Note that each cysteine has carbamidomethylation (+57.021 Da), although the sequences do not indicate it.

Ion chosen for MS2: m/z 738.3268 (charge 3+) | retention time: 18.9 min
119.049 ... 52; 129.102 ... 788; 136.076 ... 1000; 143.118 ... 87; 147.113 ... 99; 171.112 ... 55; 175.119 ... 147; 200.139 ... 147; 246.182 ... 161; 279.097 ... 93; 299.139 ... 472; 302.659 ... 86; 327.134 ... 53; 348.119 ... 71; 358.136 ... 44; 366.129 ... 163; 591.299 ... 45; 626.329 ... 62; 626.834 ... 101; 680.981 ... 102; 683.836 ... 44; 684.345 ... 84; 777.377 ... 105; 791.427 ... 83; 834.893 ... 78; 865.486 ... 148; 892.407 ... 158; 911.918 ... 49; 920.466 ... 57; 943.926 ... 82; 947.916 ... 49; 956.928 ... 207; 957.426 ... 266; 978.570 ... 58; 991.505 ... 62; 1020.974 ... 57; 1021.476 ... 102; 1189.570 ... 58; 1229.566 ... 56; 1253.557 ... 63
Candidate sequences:
1. YYGGNEYIDM(ox)AESLCQKR	probable
Monoisotopic mass: 2211.9565 Da | Precursor error: +0.9 ppm | Explained intensity: 39% | Source protein: Serine hydroxymethyltransferase (LOC100843106, I1GNI8) | Precursor neutral mass: 2211.959 Da | Residues the ladder does not order: G3-Y7, D9-M10, S13-L14, C15-K17
Assigned peaks: [(175.119, "y(1)"), (591.299, "y(4)"), (791.427, "y(6)"), (920.466, "y(7)"), (991.505, "y(8)"), (1253.557, "y(10)"), (683.836, "y(11)(2+)"), (943.926, "y(16)(2+)"), (327.134, "b(2)"), (1189.570, "y(10)-CH4SO"), (299.139, "a(2)"), (358.136, "internal-GGNE"), (136.076, "immonium Y")]

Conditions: Species sampled: Brachypodium distachyon. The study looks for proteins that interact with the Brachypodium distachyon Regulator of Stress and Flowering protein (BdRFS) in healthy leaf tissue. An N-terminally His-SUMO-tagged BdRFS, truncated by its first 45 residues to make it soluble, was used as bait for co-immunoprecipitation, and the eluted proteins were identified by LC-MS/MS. Recorded for this sample: material: leaf; health: healthy; extract: co-immunoprecipitation eluate, in-gel trypsin digest. Digestion of the proteins employed trypsin. Instrument = Q Exactive HF; fragmentation = HCD.